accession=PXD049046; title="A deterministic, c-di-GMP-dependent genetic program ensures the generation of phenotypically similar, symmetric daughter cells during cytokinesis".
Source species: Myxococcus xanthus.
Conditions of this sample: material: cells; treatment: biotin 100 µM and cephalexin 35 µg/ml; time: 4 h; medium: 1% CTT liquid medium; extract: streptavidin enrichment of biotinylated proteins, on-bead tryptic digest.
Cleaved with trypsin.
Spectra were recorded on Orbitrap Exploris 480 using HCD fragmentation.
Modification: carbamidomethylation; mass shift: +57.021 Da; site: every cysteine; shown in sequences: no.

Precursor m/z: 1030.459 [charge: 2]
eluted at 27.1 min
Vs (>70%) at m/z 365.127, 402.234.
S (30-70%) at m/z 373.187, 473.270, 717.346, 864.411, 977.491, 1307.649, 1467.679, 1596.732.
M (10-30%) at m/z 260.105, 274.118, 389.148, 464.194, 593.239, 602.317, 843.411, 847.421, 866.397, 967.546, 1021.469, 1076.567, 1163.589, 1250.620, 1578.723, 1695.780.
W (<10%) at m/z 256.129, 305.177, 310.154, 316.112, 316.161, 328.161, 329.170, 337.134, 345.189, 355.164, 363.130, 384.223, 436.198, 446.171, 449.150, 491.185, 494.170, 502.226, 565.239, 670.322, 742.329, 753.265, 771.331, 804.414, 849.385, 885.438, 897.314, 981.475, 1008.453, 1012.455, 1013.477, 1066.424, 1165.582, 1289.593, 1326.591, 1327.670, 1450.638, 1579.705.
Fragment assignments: 305.177 -> y3 +SAK, 402.234 -> y4 +P, 473.270 -> y5 +A, 602.317 -> y6 +E, 717.346 -> y7 +D, 864.411 -> y8 +F, 977.491 -> y9 +L, 1076.567 -> y10 +V, 1163.589 -> y11 +S, 1250.620 -> y12 +S, 1307.649 -> y13 +G, 1467.679 -> y14 +C, 1596.732 -> y15 +E, 1695.780 -> y16 +V, 365.127 -> b3 +GFC, 464.194 -> b4 +V, 593.239 -> b5 +E, 753.265 -> b6 +C, 897.314 -> b8 +GS, 384.223 -> y4-18, 1450.638 -> y14-17, 1578.723 -> y15-18, 1579.705 -> y15-17, 337.134 -> a3, 436.198 -> a4, 565.239 -> a5, 1021.469 -> parent-18^2+, 256.129 -> int APS, 260.105 -> int CV, 316.112 -> int DEA, 389.148 -> int CVE, 446.171 -> int VECG
Shortlist:
1) GFCVECGSSVLFDEAPSAK: 0.99
Modified residues: only the fixed ones; Chemical formula: C88H134N22O31S2; Calculated mass: 2058.9027 Da; Explained intensity: 75%; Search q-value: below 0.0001; Neutral mass: 2058.903 Da